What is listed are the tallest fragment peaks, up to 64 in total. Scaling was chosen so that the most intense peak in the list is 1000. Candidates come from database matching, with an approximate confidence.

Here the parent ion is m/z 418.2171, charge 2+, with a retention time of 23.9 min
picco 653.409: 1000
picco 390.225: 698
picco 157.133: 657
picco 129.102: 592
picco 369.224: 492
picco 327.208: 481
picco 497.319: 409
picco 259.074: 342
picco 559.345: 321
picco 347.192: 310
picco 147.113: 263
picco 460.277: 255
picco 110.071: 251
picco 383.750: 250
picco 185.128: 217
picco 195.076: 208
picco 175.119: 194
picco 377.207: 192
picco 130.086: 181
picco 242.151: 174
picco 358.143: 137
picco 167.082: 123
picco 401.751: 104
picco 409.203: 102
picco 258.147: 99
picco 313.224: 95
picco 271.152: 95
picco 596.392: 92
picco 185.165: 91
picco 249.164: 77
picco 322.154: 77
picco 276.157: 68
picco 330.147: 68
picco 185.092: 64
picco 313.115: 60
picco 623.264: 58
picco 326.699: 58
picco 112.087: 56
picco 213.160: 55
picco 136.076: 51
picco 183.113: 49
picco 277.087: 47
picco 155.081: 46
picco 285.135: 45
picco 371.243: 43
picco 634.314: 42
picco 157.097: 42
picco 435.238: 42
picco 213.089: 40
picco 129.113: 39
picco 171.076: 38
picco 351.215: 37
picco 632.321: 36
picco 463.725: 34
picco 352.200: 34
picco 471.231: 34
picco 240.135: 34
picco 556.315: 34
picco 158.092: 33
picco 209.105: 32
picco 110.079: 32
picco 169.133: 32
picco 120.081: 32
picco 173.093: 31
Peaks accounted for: 147.113 [y1 +K] | 276.157 [y2 +E] | 347.192 [y3 +A] | 460.277 [y4 +L] | 559.345 [y5 +V] | 277.087 [b2 +EM[Oxidation]] | 129.102 [y1-H2O] | 130.086 [y1-NH3] | 258.147 [y2-H2O] | 213.089 [b2-CH4SO] | 259.074 [b2-H2O] | 358.143 [b3-H2O] | 471.231 [b4-H2O]
Peptide: EM[Oxidation]VLAEK
Reliability: almost certain, 99%
Other possibilities: none close
Molecular formula: C35H62N8O13S
Explained intensity: 27%
Bond coverage: 5 of 6
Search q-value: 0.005
Measured neutral mass: 834.420 Da
Order not fixed by the main ion series: E1-M2

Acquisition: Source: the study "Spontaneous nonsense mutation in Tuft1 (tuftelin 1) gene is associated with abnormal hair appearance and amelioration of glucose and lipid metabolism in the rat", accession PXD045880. In terms of species, the sample is from Rattus norvegicus. Sample conditions: strain: BXH6 recombinant inbred; material: liver; genotype: wild type. The proteins were cleaved with trypsin. Recorded with HCD fragmentation (instrument: Orbitrap Exploris 480).